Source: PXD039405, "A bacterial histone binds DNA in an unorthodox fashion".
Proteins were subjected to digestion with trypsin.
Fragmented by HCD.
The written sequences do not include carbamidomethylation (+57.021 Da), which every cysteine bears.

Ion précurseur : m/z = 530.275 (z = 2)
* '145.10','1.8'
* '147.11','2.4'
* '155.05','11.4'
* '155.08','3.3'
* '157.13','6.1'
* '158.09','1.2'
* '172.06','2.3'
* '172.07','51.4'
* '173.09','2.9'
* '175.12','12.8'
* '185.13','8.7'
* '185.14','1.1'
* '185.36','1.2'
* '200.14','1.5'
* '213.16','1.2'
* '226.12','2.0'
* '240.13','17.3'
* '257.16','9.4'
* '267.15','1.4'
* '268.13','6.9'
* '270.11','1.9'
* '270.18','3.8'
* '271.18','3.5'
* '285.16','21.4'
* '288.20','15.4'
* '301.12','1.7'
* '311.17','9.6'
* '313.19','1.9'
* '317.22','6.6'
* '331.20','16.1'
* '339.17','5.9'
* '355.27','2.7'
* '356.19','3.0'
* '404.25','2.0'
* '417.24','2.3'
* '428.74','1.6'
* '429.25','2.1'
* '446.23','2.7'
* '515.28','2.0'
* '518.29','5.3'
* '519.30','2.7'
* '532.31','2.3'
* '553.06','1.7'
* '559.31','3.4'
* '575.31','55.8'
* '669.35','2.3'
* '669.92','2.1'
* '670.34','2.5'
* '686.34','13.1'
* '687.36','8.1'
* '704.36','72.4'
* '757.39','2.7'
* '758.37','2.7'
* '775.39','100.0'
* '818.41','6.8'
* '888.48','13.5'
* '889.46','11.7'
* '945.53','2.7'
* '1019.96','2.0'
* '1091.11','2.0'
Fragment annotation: b2-NH3 at 155.05; internal IA-CO at 157.13; y1-NH3 at 158.09; b2 at 172.07; y1 at 175.12; internal IA at 185.13; a3 at 257.16; b3-NH3 at 268.13; b3 at 285.16; y2 at 288.20; b4-NH3 at 339.17; b4 at 356.19; y3 at 417.24; y4 at 518.29; y5 at 575.31; y6-H2O at 686.34; y6 at 704.36; y7-H2O at 757.39; y7-NH3 at 758.37; y7 at 775.39; y8 at 888.48
Matches:
1) GNIAEGTELR, secure, 99%
Modified residues: none; Theoretical neutral mass: 1058.5356 Da; Backbone bonds with an ion: 8 of 9; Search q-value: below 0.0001; Measured neutral mass: 1058.535 Da